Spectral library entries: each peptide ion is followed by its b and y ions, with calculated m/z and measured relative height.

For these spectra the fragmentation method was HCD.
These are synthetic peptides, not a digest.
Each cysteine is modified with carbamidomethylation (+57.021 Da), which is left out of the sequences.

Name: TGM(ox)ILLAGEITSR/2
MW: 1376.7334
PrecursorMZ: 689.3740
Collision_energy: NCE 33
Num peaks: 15
159.076 37 b_2
175.119 56 y_1
262.151 33 y_2
306.112 545 b_3
363.199 63 y_3
419.196 272 b_4
476.283 119 y_4
532.280 150 b_5
605.325 51 y_5
645.364 38 b_6
662.347 579 y_6
733.384 893 y_7
846.468 999 y_8
959.552 762 y_9
1072.636 289 y_10

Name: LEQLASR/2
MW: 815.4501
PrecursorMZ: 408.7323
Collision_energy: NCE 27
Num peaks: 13
175.119 55 y_1
223.640 8 y_4²⁺
243.134 299 b_2
262.151 115 y_2
287.669 35 y_5²⁺
333.188 307 y_3
352.190 8 y_6²⁺
371.193 101 b_3
446.272 369 y_4
484.277 9 b_4
555.314 2 b_5
574.331 999 y_5
703.373 323 y_6

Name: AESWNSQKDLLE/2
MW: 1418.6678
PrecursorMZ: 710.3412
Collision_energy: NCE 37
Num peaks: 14
148.060 854 y_1
201.087 999 b_2
261.145 570 y_2
288.119 308 b_3
474.198 53 b_4
588.241 45 b_5
617.350 292 y_5
675.273 72 b_6
803.332 57 b_7
832.441 124 y_7
946.484 97 y_8
1046.454 856 b_9
1132.563 70 y_9
1159.538 221 b_10

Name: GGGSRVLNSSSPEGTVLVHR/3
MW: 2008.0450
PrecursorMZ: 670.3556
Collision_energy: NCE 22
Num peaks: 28
175.119 52 y_1
312.178 67 y_2
391.238 35 y_7²⁺
411.246 116 y_3
414.720 31 b_9²⁺
501.752 77 b_11²⁺
504.285 999 y_9²⁺
524.330 204 y_4
547.801 236 y_10²⁺
591.317 60 y_11²⁺
614.799 59 b_13²⁺
623.399 51 y_5
627.357 35 b_7
634.833 31 y_12²⁺
643.310 51 b_14²⁺
691.855 47 y_13²⁺
693.834 80 b_15²⁺
724.446 46 y_6
741.400 69 b_8
743.368 56 b_16²⁺
781.468 170 y_7
799.910 53 b_17²⁺
828.432 59 b_9
910.510 46 y_8
915.464 111 b_10
1002.496 463 b_11
1007.563 330 y_9
1094.595 36 y_10

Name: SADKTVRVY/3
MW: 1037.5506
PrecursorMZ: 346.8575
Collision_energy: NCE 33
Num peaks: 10
159.076 169 b_2
182.081 131 y_1
379.711 32 b_7²⁺
383.235 98 y_6²⁺
437.251 233 y_3
440.748 34 y_7²⁺
476.267 36 y_8²⁺
536.319 434 y_4
637.367 999 y_5
765.462 96 y_6

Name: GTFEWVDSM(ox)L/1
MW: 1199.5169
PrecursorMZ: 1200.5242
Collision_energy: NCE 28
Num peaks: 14
279.137 227 y_2
306.145 97 b_3
366.169 325 y_3
435.187 695 b_4
481.196 229 y_4
580.265 504 y_5
621.267 999 b_5
720.335 896 b_6
766.344 463 y_6
835.362 279 b_7
895.387 57 y_7
922.394 294 b_8
1042.455 31 y_8
1069.430 165 b_9

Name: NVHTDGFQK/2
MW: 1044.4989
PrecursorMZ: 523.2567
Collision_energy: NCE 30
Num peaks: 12
147.113 466 y_1
214.119 65 b_2
240.134 65 y_4²⁺
351.178 202 b_3
416.701 999 y_7²⁺
466.235 201 y_8²⁺
479.261 221 y_4
624.274 83 b_6
695.336 505 y_6
771.342 195 b_7
832.395 737 y_7
899.401 69 b_8

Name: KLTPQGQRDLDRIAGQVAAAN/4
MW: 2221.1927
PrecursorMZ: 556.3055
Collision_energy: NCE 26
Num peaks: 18
133.061 548 y_1
204.098 146 y_2
242.186 17 b_2
275.135 27 y_3
343.234 21 b_3
346.172 5 y_4
470.260 5 b_12³⁺
552.292 29 y_16³⁺
593.327 174 b_16³⁺
626.350 327 b_17³⁺
627.329 20 y_18³⁺
650.029 747 b_18³⁺
673.708 999 b_19³⁺
697.387 326 b_20³⁺
889.487 84 b_16²⁺
939.021 46 b_17²⁺
974.540 60 b_18²⁺
1010.058 103 b_19²⁺

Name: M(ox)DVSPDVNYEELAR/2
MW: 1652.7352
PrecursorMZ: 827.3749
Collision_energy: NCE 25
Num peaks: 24
175.119 30 y_1
246.156 27 y_2
263.070 310 b_2
359.240 39 y_3
362.138 484 b_3
449.170 268 b_4
488.283 24 y_4
546.223 7 b_5
603.293 163 y_10²⁺
617.325 39 y_5
646.810 107 y_11²⁺
661.250 15 b_6
696.344 11 y_12²⁺
760.318 34 b_7
780.389 58 y_6
874.361 15 b_8
894.432 167 y_7
993.500 77 y_8
1037.424 9 b_9
1108.527 48 y_9
1205.580 999 y_10
1292.612 715 y_11
1391.680 96 y_12
1506.707 26 y_13

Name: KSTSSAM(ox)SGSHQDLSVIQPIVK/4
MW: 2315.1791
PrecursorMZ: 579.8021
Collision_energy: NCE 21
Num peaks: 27
147.113 87 y_1
228.663 40 y_4²⁺
246.181 33 y_2
292.692 42 y_5²⁺
349.234 475 y_6²⁺
355.163 58 b_7²⁺
398.768 182 y_7²⁺
440.854 30 b_13³⁺
442.284 104 y_8²⁺
456.318 635 y_4
478.549 25 b_14³⁺
507.560 220 b_15³⁺
562.283 139 b_6
578.277 88 b_17³⁺
584.377 649 y_5
585.642 54 y_16³⁺
653.314 35 b_19³⁺
660.778 435 b_13²⁺
697.461 999 y_6
717.320 515 b_14²⁺
760.836 868 b_15²⁺
796.529 215 y_7
804.441 155 y_15²⁺
810.370 925 b_16²⁺
866.912 147 b_17²⁺
883.561 183 y_8
930.941 76 b_18²⁺

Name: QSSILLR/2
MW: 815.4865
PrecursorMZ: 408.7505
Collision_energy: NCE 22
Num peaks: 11
175.119 173 y_1
216.098 87 b_2
257.689 36 y_4²⁺
288.203 427 y_2
301.205 65 y_5²⁺
303.130 6 b_3
344.721 14 y_6²⁺
401.287 999 y_3
514.371 155 y_4
601.403 338 y_5
688.435 134 y_6